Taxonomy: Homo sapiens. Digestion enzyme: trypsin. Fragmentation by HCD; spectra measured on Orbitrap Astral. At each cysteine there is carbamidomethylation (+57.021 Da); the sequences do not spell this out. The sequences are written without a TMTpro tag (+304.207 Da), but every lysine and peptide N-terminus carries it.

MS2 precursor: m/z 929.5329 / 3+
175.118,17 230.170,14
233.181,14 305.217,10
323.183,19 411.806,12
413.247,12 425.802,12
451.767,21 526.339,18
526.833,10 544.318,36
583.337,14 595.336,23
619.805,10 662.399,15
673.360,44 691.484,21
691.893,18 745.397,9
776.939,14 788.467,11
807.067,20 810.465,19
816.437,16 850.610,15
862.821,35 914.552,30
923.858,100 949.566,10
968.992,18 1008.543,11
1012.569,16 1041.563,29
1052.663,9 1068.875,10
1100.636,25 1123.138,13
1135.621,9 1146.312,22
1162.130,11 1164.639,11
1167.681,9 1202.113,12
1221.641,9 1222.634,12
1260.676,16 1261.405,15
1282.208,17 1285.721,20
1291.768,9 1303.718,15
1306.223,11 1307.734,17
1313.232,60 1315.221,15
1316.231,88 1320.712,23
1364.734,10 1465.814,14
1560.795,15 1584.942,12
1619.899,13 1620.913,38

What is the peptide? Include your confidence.
1) KLSDDNTIGKEEIQQR, 0.99

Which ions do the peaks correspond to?
923.858 -> precursor-NH3+++ | 673.360 -> y5 | 544.318 -> y4 | 810.465 -> y11++ | 968.992 -> y14++ | 691.893 -> b7++ | 175.118 -> y1 | 850.610 -> b2 | 776.939 -> b9++ | 1619.899 -> y11 | 425.802 -> b2++ | 526.833 -> b4++ | 1167.681 -> b5 | 1052.663 -> b4

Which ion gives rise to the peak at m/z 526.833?
What appears at m/z 526.833 is b4++, namely the first 4 residues (KLSD), charge 2+.

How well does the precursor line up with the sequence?
The calculated m/z equals 929.5325; accordingly, the error equals +0.5 ppm.

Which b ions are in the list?
b2, b4, b5, b7 and b9.

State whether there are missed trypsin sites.
The peptide has 2, after K1 and K10.